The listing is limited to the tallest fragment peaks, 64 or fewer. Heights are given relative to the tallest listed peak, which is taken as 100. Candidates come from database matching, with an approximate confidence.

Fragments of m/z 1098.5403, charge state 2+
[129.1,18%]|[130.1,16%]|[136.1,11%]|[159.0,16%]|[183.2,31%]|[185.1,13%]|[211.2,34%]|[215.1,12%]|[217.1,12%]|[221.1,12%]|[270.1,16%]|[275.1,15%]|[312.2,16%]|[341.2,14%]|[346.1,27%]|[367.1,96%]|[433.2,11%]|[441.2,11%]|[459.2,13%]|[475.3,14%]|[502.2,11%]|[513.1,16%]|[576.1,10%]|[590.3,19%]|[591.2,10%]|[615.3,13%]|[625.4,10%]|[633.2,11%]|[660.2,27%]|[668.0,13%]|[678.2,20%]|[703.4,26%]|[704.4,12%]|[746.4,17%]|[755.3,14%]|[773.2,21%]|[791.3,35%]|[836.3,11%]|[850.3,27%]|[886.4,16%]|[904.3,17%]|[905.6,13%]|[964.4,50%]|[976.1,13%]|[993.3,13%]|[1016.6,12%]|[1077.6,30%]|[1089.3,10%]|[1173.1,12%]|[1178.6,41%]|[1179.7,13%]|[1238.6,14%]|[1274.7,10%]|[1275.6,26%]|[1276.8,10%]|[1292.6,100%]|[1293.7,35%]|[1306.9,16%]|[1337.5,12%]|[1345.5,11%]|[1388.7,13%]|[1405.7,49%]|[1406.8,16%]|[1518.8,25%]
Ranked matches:
* SASSSEELINTLNFLDEAQK [firm]
Modified residues: none
Precursor mass error: +3.0 ppm
Share of listed intensity explained: 53%
Bond coverage: 13 of 19
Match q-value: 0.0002
Protein: EH domain-binding protein 1 (Ehbp1, Q69ZW3)
Residues: 241-260
Taxon: Mus musculus
Precursor neutral mass: 2195.066 Da
Interpreted peaks: b2 (159.0); y2 (275.1); y3 (346.1); y4 (475.3); y5 (590.3); y5 iso1 (591.2); b7-H2O (660.2); b7 (678.2); y6 or y12²⁺ (703.4); b8-H2O (773.2); b8 (791.3); y7 (850.3); b9-H2O (886.4); b9 (904.3); y8 (964.4); y17²⁺ (976.1); y9 (1077.6); y10 (1178.6); y10 iso1 (1179.7); y11-NH3 (1275.6); y11 (1292.6); y11 iso1 (1293.7); y12 (1405.7); y12 iso1 (1406.8); y13 (1518.8)

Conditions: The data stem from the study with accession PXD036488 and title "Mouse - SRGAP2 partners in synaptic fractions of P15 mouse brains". Sampled organism(s): Mus musculus. Digestion of the proteins employed trypsin. Data were collected with HCD fragmentation on Orbitrap Fusion. Low-resolution MS/MS; allow 0.5 m/z on fragment masses.